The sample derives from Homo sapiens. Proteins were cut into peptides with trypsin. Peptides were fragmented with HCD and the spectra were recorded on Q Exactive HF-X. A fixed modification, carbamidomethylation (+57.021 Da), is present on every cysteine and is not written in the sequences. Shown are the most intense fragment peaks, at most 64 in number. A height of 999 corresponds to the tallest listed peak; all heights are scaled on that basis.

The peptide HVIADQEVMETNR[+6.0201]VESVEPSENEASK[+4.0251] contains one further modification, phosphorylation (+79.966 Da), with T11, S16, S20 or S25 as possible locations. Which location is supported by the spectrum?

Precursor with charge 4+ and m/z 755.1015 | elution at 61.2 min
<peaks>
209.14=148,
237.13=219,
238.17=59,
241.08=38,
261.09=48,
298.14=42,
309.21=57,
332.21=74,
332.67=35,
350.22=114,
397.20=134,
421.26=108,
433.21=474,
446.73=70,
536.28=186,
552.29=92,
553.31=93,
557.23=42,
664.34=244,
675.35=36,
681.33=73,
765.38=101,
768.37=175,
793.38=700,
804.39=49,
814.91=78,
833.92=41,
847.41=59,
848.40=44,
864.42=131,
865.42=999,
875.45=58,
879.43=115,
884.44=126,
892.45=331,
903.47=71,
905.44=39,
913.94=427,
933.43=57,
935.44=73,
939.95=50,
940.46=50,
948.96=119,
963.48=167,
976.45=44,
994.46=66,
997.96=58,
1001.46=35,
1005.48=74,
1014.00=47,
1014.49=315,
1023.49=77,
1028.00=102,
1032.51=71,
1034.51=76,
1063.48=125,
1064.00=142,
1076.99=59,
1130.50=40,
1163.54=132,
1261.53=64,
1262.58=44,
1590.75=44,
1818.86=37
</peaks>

With the modification at S16, the peptide reads HVIADQEVMETNR[+6.0201]VES[+79.9663]VEPSENEASK[+4.0251]. Compatible with y8++ at 433.21, y7 at 768.37 and y8 at 865.42: S16. Not compatible: S20. Ion(s) b13++ at 765.38, b14++ at 814.91 and b15++ at 879.43: match for S16, no match for T11. With the modification on S16 there is a fit to y8++ at 433.21, y7 at 768.37 and y8 at 865.42; with it on S25 there is not.

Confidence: near certain, 99%
Fragment assignments: a2 (209.14); b2 (237.13); y2 (238.17); internal-ME (261.09); y3 (309.21); b3-H2O (332.21); b6++ (332.67); b3 (350.22); b7++ (397.20); b4 (421.26); y8++ (433.21); b8++ (446.73); b5 (536.28); y5 (552.29); b6 (664.34); y6 (681.33); b13++ (765.38); y7 (768.37); b7 (793.38); b14++ (814.91); y15-H3PO4++ (833.92); y8-H2O (847.41); y8-NH3 (848.40); y8 (865.42); b15++ (879.43); y16-H3PO4++ (884.44); b8 (892.45); b16-H3PO4++ (913.94); y16++ (933.43); y17-H3PO4++ (948.96); b17-H3PO4++ (963.48); y9-H2O (976.45); y9 (994.46); y17++ (997.96); b9-H2O (1005.48); y18-H3PO4++ (1014.49); b9 (1023.49); b18-H3PO4++ (1028.00); y18++ (1063.48); b18++ (1076.99)